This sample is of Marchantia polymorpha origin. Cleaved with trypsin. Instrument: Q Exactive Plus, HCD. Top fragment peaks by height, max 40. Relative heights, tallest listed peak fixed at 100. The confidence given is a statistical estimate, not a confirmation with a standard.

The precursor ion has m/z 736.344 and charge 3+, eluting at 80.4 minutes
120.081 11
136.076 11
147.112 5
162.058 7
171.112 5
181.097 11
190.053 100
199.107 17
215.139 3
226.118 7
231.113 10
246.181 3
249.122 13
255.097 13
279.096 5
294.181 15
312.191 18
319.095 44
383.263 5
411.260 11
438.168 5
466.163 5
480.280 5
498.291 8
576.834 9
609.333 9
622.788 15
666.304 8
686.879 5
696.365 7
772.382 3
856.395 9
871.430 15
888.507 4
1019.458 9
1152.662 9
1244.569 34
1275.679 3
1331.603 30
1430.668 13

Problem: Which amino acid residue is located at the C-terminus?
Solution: The residue is lysine (K).

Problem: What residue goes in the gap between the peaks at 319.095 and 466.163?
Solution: The gap amounts to 147.068; the matching residue is phenylalanine (F) at residue mass 147.068.

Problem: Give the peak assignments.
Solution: 190.05 = b1; 319.10 = b2; 1244.57 = y10; 1331.60 = y11; 312.19 = int. PTI; 199.11 = int. PT; 622.79 = y10++; 871.43 = y15++; 294.18 = int. PTI-H2O; 255.10 = b2-CH4SO; 1430.67 = y12; 411.26 = int. PTIV; 136.08 = immonium Y; 181.10 = int. PT-H2O; 120.08 = immonium F; 1019.46 = y8; 609.33 = y5; 856.40 = y7; 498.29 = int. PTIVS; 666.30 = y11++; 162.06 = a1; 226.12 = int. PQ; 696.37 = y6; 466.16 = b3; 171.11 = int. PT-CO; 147.11 = y1; 438.17 = a3; 772.38 = y13++; 246.18 = y2; 215.14 = int. TI

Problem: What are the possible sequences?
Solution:
1. [Acetyl]-M[Oxidation]EFPTIVSPQYC[Carbamidomethyl]SPEHVK [99%]

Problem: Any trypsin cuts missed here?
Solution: No, none.